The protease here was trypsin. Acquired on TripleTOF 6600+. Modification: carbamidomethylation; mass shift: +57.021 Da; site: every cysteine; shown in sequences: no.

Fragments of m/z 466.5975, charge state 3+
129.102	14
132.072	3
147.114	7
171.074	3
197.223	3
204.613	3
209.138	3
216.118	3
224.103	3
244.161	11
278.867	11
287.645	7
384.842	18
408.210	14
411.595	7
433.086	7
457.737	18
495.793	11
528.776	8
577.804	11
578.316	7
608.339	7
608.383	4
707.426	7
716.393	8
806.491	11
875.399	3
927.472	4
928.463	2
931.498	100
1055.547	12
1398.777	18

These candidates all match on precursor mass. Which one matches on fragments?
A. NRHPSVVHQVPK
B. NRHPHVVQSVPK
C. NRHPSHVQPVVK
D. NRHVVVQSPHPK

Answer: A

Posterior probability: 99%
Fragment assignments: 129.102 is y1-H2O, 147.114 is y1, 204.613 is b3++, 244.161 is y2, 287.645 is b5-H2O++, 408.210 is b3, 495.793 is y9++, 577.804 is b10++, 707.426 is y6, 806.491 is y7, 1055.547 is b9